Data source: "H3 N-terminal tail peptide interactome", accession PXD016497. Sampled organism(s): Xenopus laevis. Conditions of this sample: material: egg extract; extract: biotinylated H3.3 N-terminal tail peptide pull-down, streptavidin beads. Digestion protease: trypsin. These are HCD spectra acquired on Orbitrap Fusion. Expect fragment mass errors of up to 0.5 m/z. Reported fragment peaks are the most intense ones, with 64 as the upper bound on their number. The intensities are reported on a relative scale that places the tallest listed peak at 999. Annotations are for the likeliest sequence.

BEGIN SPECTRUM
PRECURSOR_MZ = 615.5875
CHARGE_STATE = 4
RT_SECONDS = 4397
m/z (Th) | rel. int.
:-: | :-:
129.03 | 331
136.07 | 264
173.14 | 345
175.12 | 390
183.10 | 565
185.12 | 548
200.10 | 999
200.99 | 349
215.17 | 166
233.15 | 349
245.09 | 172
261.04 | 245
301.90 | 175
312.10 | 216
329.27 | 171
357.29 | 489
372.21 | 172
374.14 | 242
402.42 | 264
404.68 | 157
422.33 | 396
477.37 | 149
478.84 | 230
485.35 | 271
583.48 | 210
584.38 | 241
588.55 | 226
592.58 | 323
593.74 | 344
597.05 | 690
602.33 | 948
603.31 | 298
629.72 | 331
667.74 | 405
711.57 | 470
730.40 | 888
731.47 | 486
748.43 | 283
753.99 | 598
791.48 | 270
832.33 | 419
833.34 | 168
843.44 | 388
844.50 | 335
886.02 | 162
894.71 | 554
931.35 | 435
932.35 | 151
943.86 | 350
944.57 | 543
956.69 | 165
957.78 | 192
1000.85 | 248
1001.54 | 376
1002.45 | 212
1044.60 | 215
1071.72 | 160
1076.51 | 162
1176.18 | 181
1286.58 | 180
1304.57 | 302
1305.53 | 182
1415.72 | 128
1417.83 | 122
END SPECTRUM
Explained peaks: y1 +R (175.12); y3 +VK (402.42); y5 +SI (602.33); y5 2+ (301.90); y6 +Q (730.40); y7 +L (843.44); y7 2+ (422.33); y8 +I (956.69); y8 2+ (478.84); y9 +D (1071.72); y13 3+ (477.37); y16 2+ +SDR (894.71); y17 2+ +V (943.86); y18 2+ +L (1000.85); y20 3+ +EM (753.99); b2 +AQ (200.10); y5-H2O (584.38); b3-NH3 (312.10); y5 isotope (603.31); y6 isotope (731.47)
Best hit: AQEMLVSDRSASIDILQSIVKR [secure]
Modifications: none; Chemical formula: C104H183N31O35S; Mass error: -0.2 ppm; Intensity explained: 39%; Bond coverage: 12 of 21; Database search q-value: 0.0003; Measured neutral mass: 2458.321 Da; Residues whose order the peaks leave open: A1-Q2, E3-M4, S7-R9, S10-I13, S18-I19, V20-K21